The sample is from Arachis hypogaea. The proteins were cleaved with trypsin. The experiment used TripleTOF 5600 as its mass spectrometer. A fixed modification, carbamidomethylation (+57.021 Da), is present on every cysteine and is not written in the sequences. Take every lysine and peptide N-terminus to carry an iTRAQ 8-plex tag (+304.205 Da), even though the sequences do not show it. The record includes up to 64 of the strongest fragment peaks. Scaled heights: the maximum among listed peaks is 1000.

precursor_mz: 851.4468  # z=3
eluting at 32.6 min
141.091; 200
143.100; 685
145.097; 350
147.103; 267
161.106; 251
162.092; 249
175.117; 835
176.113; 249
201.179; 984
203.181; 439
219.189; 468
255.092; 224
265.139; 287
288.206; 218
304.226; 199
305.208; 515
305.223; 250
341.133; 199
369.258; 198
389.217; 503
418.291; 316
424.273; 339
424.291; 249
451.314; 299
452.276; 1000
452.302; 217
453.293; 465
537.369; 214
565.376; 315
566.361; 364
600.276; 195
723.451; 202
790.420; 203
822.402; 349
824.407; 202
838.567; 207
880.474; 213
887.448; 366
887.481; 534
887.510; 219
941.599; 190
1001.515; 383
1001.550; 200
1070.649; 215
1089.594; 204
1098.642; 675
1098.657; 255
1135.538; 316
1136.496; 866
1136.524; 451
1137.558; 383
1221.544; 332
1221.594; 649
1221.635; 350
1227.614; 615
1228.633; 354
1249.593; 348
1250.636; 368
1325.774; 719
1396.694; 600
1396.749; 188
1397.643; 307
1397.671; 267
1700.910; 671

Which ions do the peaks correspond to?
y1 (175.117); y2 (288.206); y6 (790.420); y7 (887.481); y8 (1001.515); y10 (1227.614); b1++ (369.258); b2 (838.567); b4 (1098.642); b6 (1325.774); y4-NH3++ (265.139); a3 (941.599); internal PIMEE (600.276)

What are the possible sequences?
KTMEINPENPIMEELR
Estimated confidence: almost certain, 99%

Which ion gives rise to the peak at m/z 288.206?
mz=288.206; ion=y2; description=the last 2 residues (LR), charge 1+

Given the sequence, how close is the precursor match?
The calculated m/z is 851.4606, so the error is -16.2 ppm.